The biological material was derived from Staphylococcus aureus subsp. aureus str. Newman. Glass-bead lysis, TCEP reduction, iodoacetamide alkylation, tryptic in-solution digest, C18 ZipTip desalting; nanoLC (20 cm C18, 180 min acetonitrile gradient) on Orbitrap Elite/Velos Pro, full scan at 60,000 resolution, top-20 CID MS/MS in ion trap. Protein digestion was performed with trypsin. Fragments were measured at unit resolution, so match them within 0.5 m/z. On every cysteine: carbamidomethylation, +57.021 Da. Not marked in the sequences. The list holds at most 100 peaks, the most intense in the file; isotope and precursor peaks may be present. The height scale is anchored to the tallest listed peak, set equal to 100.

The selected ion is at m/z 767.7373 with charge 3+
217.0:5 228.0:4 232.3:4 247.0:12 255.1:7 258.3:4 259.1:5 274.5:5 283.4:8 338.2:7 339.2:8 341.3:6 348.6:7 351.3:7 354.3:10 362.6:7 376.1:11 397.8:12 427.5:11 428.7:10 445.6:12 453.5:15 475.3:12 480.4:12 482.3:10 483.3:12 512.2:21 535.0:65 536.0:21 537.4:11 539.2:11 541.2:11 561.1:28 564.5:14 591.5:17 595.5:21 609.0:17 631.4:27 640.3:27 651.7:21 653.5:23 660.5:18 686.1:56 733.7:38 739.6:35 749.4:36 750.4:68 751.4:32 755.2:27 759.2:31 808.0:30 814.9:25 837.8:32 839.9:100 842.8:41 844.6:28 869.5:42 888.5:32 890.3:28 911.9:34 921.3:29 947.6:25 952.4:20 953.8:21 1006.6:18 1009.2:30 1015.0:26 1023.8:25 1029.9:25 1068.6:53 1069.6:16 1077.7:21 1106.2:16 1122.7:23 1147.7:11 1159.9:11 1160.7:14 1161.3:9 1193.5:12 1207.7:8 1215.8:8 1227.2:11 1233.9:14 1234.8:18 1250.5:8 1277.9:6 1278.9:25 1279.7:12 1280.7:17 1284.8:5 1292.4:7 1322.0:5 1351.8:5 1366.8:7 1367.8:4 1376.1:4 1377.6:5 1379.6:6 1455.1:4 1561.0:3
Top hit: SLMSSTMSVVPIPGLDFGVDLK(+8) (confidence 60%)
Marked peaks:
482.3: y4
539.2: y5
1068.6: y10
535.0: y10^2+
591.5: y11^2+
640.3: y12^2+
1377.6: y13
561.1: b11^2+
1069.6: y10 iso1